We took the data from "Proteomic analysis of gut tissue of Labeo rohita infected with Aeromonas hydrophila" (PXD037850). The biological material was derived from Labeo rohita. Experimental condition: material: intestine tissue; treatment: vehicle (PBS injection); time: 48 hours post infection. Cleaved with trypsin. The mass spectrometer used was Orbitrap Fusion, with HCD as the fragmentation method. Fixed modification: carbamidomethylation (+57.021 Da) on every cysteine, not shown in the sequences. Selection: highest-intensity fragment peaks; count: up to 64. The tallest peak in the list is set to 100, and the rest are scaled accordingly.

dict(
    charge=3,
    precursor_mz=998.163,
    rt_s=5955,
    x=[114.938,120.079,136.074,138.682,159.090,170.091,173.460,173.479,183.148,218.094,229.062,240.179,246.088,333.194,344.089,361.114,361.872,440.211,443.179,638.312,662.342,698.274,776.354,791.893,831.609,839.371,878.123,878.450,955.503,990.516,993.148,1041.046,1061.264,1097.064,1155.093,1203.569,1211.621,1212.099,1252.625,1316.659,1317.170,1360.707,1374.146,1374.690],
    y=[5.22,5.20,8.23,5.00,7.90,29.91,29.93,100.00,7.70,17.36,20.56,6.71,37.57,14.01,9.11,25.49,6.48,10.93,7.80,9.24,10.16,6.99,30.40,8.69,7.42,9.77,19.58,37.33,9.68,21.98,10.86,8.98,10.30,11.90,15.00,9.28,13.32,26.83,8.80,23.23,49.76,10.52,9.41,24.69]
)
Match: NMDPLNDNVATLLNQSTDKFVSELWK (confidence 0.90)
Mods: none; Chemical formula: C131H206N34O44S; Calculated monoisotopic mass: 2991.4648 Da; Matched intensity: 45%; Bond coverage: 8 of 25; Observed mass: 2991.467 Da; Residues the ladder does not order: N1-M2, P4-L5, N6-D7, N8-V9, A10-S16, T17-V21, S22-L24, W25-K26
Peak annotations:
  1317.17 y23^2 iso1
  246.09 b2
  878.45 y23^3 iso1
  361.11 b3
  1316.66 y23^2
  990.52 y17^2
  229.06 b2-NH3
  878.12 y23^3
  218.09 a2
  333.19 y2
  1211.62 y21^2
  1097.06 y19^2
  440.21 internal DPLN
  662.34 y5
  344.09 b3-NH3
  1252.63 y10
  159.09 imm. W
  120.08 imm. F